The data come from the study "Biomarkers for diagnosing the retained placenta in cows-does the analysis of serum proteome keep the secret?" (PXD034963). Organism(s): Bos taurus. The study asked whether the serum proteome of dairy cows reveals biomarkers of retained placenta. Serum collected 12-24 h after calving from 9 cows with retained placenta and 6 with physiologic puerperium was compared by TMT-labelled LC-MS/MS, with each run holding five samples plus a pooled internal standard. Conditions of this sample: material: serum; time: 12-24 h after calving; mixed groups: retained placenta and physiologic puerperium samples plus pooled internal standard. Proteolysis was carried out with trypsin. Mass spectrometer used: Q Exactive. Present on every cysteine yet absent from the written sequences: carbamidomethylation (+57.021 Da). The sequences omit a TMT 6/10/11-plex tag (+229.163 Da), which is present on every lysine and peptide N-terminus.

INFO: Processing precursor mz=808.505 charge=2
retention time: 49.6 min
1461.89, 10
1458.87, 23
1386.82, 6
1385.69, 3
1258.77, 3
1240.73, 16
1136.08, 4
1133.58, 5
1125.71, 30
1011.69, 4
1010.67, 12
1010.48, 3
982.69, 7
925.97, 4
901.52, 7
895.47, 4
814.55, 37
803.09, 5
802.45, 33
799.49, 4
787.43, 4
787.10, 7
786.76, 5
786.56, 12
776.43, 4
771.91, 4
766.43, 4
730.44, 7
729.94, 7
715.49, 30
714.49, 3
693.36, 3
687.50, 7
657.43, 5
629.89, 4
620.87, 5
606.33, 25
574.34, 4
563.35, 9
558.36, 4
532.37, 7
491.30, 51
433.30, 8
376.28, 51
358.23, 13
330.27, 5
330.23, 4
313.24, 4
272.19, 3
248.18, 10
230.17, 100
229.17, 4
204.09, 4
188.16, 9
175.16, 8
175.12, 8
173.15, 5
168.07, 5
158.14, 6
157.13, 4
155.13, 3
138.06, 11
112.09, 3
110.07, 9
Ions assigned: y1 at 376.28, y2 at 491.30, y3 at 606.33, y5 at 802.45, y6 at 901.52, y7 at 1258.77, y7++ at 629.89, b1 at 358.23, b2 at 715.49, b3 at 814.55, b5 at 1010.67, b6 at 1125.71, b6++ at 563.35, b7 at 1240.73, b7++ at 620.87, a1 at 330.23, a3 at 786.56, prec-H2O++ at 799.49, cleaved tag at 230.17
Candidate peptides: {"QKVPVN(deam)DK": "99%"}
Formula: C64[13C]12H129N14[15N]3O20
Theoretical neutral mass: 1614.9913 Da
Explained intensity: 63%
Bonds covered: 6 of 7